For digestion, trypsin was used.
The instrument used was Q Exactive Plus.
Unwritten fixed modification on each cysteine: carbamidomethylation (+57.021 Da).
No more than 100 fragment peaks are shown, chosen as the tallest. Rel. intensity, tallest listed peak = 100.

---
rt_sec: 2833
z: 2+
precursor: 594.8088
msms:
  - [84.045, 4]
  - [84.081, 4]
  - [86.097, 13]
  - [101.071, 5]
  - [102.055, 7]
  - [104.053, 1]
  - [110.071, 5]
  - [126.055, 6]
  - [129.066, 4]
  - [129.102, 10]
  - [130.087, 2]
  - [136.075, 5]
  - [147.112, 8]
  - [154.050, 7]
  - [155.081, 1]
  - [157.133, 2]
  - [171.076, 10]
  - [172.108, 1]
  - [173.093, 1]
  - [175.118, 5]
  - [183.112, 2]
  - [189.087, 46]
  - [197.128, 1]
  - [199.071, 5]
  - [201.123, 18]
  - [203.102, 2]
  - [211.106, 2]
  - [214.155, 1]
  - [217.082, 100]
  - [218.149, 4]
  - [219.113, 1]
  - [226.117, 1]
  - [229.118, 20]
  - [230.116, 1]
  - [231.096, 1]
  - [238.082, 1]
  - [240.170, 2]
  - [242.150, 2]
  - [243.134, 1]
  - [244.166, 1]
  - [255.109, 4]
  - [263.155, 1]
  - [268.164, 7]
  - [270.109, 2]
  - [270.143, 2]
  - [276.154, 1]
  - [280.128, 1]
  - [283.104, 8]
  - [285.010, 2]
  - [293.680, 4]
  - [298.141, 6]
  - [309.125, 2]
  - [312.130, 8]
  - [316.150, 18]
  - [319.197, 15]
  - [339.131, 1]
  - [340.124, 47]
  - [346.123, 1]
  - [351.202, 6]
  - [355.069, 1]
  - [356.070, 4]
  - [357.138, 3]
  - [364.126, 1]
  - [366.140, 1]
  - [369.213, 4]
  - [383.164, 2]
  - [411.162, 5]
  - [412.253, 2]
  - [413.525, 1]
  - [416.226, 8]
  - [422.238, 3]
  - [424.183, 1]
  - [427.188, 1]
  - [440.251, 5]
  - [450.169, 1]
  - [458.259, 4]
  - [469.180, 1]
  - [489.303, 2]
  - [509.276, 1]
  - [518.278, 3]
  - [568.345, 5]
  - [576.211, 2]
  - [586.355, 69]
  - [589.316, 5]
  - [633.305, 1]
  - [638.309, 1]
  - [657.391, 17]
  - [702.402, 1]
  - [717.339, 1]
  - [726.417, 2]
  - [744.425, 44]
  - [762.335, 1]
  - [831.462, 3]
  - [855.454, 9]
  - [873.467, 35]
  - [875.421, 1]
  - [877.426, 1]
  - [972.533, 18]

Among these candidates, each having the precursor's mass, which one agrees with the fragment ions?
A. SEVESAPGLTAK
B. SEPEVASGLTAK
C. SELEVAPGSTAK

Option A. Counting the matched b and y ions gives 12 for A, 6 for B and 5 for C.

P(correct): 99%
Labelled peaks: {"immonium E-H2O": 84.045, "immonium K-NH3": 84.081, "immonium L/I": 86.097, "immonium E": 102.055, "y1-H2O": 129.102, "y1-NH3": 130.087, "y1": 147.112, "internal-PG": 155.081, "internal-TA": 173.093, "a2": 189.087, "b2-H2O": 199.071, "y2-NH3": 201.123, "internal-EV-H2O": 211.106, "b2": 217.082, "y2": 218.149, "internal-APG": 226.117, "internal-EV": 229.118, "internal-PGL": 268.164, "y6++": 293.680, "b3-H2O": 298.141, "b3": 316.150, "y3": 319.197, "internal-PGLT": 369.213, "internal-PGLTA": 440.251, "y5": 489.303, "y6-H2O": 568.345, "y6": 586.355, "y7": 657.391, "y8-H2O": 726.417, "y8": 744.425, "y9-H2O": 855.454, "y9": 873.467, "y10": 972.533}